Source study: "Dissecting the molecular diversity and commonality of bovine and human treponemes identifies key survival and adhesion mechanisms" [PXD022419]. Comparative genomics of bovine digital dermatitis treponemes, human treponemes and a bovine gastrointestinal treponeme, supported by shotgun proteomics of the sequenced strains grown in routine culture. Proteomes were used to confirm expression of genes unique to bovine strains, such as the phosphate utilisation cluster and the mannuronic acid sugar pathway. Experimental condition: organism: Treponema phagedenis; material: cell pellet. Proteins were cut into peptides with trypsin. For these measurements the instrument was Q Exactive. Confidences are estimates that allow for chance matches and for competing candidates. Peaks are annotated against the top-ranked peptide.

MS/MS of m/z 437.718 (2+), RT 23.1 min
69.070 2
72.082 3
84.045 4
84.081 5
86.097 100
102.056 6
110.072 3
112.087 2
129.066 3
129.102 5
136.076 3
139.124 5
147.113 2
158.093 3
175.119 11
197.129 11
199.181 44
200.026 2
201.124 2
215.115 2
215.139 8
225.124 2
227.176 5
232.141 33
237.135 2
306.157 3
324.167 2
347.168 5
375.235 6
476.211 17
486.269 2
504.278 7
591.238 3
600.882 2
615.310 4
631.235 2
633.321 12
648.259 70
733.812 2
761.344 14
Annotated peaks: y_1+ +R at 175.12, y_2+ +G at 232.14, y_3+ +D at 347.17, y_4+ +E at 476.21, y_5+ +D at 591.24, y_6+ +G at 648.26, y_7+ +I at 761.34, b_2+ +II at 227.18, y_1-NH3+ at 158.09, y_2-NH3+ at 215.12, y_6-NH3+ at 631.24, a_2+ at 199.18, immonium E-H2O at 84.05, immonium L/I at 86.10, immonium E at 102.06, immonium R-NH3 at 112.09
Ranking:
1. IIGDEDGR (99%)
Matched intensity: 76%
Bond coverage: 7 of 7
Protein match: NADPH-dependent glutamate synthase (sudA, A0A0B7GTF1)
Precursor neutral mass: 873.421 Da
Stretches of unproven order: none